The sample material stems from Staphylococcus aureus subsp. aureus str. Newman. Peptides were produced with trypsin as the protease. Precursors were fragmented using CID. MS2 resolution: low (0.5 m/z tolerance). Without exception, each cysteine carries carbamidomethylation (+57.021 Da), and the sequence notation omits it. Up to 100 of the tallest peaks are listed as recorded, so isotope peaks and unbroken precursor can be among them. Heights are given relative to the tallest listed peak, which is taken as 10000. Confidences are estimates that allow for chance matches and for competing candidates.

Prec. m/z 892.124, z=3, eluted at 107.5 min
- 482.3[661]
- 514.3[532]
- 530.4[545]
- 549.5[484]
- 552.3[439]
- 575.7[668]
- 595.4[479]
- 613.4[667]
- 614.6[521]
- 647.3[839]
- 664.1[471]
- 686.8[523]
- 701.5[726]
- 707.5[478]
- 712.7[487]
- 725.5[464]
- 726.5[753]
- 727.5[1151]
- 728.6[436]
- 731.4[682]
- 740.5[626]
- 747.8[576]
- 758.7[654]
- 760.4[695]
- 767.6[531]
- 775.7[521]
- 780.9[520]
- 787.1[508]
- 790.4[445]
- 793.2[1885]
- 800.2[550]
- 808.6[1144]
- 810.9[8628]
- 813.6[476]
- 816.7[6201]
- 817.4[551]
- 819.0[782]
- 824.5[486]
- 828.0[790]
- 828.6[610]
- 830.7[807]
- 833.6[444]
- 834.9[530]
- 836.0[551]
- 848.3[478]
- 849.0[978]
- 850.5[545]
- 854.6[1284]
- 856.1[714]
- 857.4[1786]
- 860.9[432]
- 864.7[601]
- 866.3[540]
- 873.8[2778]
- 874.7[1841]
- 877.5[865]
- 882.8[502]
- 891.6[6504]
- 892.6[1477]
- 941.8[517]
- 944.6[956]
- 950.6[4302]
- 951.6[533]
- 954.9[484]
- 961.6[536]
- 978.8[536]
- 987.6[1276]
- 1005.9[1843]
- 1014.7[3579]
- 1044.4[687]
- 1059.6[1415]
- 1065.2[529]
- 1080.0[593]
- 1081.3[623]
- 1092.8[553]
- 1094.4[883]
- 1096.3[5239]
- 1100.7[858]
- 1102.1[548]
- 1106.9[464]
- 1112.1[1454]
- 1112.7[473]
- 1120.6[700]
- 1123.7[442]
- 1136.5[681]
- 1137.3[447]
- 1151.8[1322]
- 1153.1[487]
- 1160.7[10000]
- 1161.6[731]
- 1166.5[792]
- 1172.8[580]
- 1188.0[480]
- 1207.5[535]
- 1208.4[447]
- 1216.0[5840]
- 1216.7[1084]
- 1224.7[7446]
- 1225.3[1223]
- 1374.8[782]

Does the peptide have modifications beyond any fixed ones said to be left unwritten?
None to report.

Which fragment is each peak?
647.3 → b(5)+
701.5 → y(6)+
793.2 → y(14)++
808.6 → b(14)++
816.7 → y(21)+++ or y(7)+
854.6 → y(22)+++
944.6 → y(8)+
950.6 → y(17)++
961.6 → b(8)+
987.6 → b(17)++
1014.7 → y(18)++
1059.6 → y(9)+
1096.3 → y(19)++
1100.7 → b(19)++
1160.7 → y(20)++
1172.8 → y(10)+
1224.7 → y(21)++

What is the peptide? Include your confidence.
1. IIQEYQDAEGNLKIDQDIINDVK: 0.99

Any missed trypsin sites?
1 in total, after K13.

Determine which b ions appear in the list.
b5, b8, b14, b17 and b19.

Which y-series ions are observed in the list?
y6, y8, y9, y10, y14, y17, y18, y19, y20, y21 and y22.

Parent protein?
Glutamine--fructose-6-phosphate aminotransferase [isomerizing] (glmS, P64227), residues 267 to 289.